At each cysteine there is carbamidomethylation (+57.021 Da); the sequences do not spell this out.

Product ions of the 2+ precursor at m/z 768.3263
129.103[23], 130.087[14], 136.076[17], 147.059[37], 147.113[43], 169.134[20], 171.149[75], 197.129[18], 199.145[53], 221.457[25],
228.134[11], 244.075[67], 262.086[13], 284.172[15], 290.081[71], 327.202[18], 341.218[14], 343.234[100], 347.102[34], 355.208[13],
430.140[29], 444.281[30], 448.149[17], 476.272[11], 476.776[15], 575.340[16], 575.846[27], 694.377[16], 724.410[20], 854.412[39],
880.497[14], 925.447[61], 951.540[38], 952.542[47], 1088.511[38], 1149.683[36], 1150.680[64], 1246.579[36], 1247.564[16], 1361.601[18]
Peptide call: [Carbamyl]-MDGTYACSYTPVK, near certain
Modified residues: carbamylation on the N-terminus | Share of listed intensity explained: 53% | Source protein: Filamin-B (FLNB, O75369) | Residues: 700-712 | Protein's organism: Homo sapiens | Order not shown by the fragments: S8-Y9, P11-V12
Identified fragments:
| m/z | ion |
|---|---|
| 129.103 | y1-H2O |
| 130.087 | y1-NH3 |
| 136.076 | imm(Y) |
| 147.059 | a1 |
| 147.113 | y1 |
| 169.134 | int PV-CO |
| 197.129 | int PV |
| 262.086 | a2 |
| 290.081 | b2 |
| 343.234 | y3 |
| 347.102 | b3 |
| 430.140 | b4-H2O |
| 444.281 | y4 |
| 448.149 | b4 |
| 694.377 | y6 |
| 854.412 | y7 |
| 925.447 | y8 |
| 1088.511 | y9 |
| 1246.579 | y11 |
| 1361.601 | y12 |

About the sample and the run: The material is from Homo sapiens. Sample conditions: material: liver tissue; method: LC-MS/MS, Q Exactive HF. Protease for the digest: trypsin. The data were collected using HCD fragmentation.